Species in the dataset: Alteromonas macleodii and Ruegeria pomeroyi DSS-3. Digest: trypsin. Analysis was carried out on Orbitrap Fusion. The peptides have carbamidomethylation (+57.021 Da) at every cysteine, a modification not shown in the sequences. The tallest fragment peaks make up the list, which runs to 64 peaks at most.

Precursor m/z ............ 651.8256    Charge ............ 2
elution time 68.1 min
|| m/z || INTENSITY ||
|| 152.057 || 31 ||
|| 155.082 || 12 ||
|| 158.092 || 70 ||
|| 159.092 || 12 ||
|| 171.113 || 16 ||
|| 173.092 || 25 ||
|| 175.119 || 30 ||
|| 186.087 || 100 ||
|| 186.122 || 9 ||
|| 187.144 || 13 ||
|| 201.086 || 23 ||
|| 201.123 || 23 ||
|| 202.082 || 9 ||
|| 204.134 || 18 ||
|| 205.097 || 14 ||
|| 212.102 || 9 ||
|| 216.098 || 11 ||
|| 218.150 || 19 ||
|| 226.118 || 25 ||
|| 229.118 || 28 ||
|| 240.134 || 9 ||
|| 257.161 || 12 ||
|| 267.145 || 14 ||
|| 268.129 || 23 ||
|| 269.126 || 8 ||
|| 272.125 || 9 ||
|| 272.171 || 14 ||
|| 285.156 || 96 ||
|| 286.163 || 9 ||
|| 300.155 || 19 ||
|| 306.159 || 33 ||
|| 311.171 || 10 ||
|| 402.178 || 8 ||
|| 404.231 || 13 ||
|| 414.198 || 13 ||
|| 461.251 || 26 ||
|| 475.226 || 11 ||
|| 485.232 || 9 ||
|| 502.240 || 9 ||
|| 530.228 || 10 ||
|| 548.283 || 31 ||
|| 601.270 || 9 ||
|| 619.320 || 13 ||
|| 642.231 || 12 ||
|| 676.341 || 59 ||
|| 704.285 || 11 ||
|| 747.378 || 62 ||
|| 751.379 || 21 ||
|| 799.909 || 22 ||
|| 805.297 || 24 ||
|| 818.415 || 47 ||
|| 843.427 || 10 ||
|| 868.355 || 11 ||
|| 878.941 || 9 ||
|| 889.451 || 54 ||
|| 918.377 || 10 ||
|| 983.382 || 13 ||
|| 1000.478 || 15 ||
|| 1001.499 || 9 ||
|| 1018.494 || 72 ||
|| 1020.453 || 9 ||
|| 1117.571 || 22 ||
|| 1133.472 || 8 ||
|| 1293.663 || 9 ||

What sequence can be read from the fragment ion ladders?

At charge 2+, a precursor m/z of 651.8256 gives a neutral mass of 1301.637 Da.

The y ladder begins at 19.018 (water plus a proton) and is read from the C-terminus:
y2 218.150: +199.132 = possibly A + K
y3 404.231: +186.081 = W
y4 461.251: +57.020 = G
y5 548.283: +87.032 = S
y6 619.320: +71.037 = A
y7 676.341: +57.021 = G
y8 747.378: +71.037 = A
y9 818.415: +71.037 = A
y10 889.451: +71.036 = A
y11 1018.494: +129.043 = E
y12 1117.571: +99.077 = V
Step from the last y ion to MH+: 185.07 = possibly A + N, or G + Q

The b series is read from the N-terminus and starts from a proton (1.007):
b2 186.087: +185.080 = possibly A + N, or G + Q
b3 285.156: +99.069 = V
b4 414.198: +129.042 = E
b5 485.232: +71.034 = A

Putting the steps together: <185.080>VEAAAGASGW<199.132>. This is not a full sequence.

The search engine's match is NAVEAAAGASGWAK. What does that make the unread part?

Gap 185.080 -> NA (185.080)
Gap 199.132 -> AK (199.132)
Total: 1301.636 Da calculated, 1301.637 Da from the precursor.

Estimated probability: 0.99
Fragment annotation: 158.092 = a(2) | 159.092 = W immonium | 171.113 = int AV | 173.092 = int EA-CO | 186.087 = b(2) | 201.086 = int EA | 201.123 = y(2)-NH3 | 216.098 = int GAS | 218.150 = y(2) | 229.118 = int VE | 257.161 = a(3) | 267.145 = b(3)-H2O | 268.129 = b(3)-NH3 | 272.125 = int EAA | 285.156 = b(3) | 300.155 = int AVE | 402.178 = int ASGW | 404.231 = y(3) | 414.198 = b(4) | 461.251 = y(4) | 485.232 = b(5) | 548.283 = y(5) | 619.320 = y(6) | 676.341 = y(7) | 747.378 = y(8) | 818.415 = y(9) | 889.451 = y(10) | 1000.478 = y(11)-H2O | 1018.494 = y(11) | 1117.571 = y(12)